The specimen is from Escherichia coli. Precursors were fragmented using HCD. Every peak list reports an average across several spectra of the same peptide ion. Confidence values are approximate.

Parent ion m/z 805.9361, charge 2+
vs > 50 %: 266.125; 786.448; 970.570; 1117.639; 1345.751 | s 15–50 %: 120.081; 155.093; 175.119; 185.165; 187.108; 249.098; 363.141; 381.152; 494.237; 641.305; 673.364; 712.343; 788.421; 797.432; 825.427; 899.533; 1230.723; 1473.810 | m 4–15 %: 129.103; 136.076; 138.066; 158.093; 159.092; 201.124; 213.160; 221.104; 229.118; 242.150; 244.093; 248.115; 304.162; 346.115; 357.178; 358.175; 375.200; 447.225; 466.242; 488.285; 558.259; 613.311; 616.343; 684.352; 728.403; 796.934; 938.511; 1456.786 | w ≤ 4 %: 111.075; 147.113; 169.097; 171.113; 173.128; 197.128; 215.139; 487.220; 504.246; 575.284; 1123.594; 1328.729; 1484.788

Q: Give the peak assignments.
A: {"y12": 1345.751, "b2": 266.125, "y9": 970.570, "y10": 1117.639, "y7": 786.448, "y6": 673.364, "b2-NH3": 249.098, "b3": 381.152, "y8": 899.533, "y11": 1230.723, "y1": 175.119, "y13": 1473.810, "b4": 494.237, "b6": 712.343, "b5": 641.305, "b3-H2O": 363.141, "b7": 825.427, "p-NH3^2": 797.432, "imm(F)": 120.081, "b2-H2O": 248.115, "internal QDL": 357.178, "internal QD": 244.093, "a4": 466.242, "p-H2O^2": 796.934, "a5": 613.311, "b8": 938.511, "y13-NH3": 1456.786, "y3": 375.200, "internal DL-CO": 201.124, "y4": 488.285, "y13-H2O^2": 728.403, "internal DL": 229.118, "y5": 616.343, "a6": 684.352, "y1-NH3": 158.093, "internal DLFA": 447.225, "y3-NH3": 358.175, "y2": 304.162, "internal QL": 242.150, "y12-NH3": 1328.729, "b10": 1123.594, "internal LG": 171.113, "internal QDLF": 504.246}

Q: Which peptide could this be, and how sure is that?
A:
1. HQDLFAILGQLAER	almost certain

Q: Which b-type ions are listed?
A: b2, b3, b4, b5, b6, b7, b8 and b10.

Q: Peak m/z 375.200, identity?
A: The m/z 375.200 peak is y3, meaning the last 3 residues (AER), charge 1+.

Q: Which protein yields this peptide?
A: Metalloprotease TldD (tldD, P0AGG8), residues 18 to 31.

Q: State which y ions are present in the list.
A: y1, y2, y3, y4, y5, y6, y7, y8, y9, y10, y11, y12 and y13.